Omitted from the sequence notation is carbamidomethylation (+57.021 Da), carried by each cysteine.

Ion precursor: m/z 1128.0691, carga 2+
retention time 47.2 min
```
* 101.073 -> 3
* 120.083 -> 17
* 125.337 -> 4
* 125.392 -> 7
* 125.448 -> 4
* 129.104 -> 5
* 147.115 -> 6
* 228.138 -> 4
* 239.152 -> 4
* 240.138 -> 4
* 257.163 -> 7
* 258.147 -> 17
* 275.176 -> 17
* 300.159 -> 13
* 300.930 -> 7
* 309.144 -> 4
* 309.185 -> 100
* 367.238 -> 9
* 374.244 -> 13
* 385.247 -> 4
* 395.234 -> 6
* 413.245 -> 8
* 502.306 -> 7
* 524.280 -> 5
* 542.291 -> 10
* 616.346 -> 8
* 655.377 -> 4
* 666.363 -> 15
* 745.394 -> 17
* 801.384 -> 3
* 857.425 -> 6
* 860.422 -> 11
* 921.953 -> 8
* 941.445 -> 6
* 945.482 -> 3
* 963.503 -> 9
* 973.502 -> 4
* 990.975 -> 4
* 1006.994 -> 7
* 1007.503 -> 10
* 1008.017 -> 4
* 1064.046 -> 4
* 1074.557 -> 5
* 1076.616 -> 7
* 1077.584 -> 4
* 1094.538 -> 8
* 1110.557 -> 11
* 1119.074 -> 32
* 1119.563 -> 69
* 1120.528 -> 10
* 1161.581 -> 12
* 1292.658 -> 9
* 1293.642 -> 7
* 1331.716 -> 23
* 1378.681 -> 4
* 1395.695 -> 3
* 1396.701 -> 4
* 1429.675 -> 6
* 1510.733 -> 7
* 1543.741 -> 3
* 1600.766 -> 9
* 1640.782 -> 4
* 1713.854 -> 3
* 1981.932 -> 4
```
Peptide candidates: {"ELGIELGNHMSTIDENQVQK": "very high"}
Mods: none; Chemical formula: C94H155N27O35S; Explained intensity: 59%; Cleavages seen: 18 of 19; From protein: Translation initiation factor IF-2 (infB, A0AAW9JZQ6); Protein positions: 26-45; Organism: Carnobacterium maltaromaticum
Identified fragments: parent-17^2 (1119.563); parent-18^2 (1119.074); y2 (275.176); y6 (745.394); y2-17 (258.147); y3 (374.244); b3 (300.159); y10 (1161.581); y7 (860.422); y18^2 13C (1007.503); b5 (542.291); y14 (1600.766); b9 (963.503); b10 (1094.538); y5 (616.346); b4 (413.245); y16^2 (921.953); y2-18 (257.163); b14 (1510.733); y18^2 (1006.994); y4 (502.306); b17^2 (941.445); y15^2 (857.425); y1 (147.115); y12 (1429.675); b4-18 (395.234); y9 (1074.557); b5-18 (524.280); y1-18 (129.104); b13 13C (1396.701); b13-17 (1378.681); b6 (655.377); b18^2 (990.975); a4 (385.247); y8 (973.502); b9-18 (945.482); y15 (1713.854); y13 (1543.741); b13 (1395.695); immonium Q (101.073)

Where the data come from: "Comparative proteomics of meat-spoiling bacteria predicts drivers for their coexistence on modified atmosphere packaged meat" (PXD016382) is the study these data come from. Sample details: material: bacterial cells; medium: meat simulation medium; time: exponential growth phase. Protein digestion was performed with trypsin. Instrument: Q Exactive HF-X (fragmentation by HCD).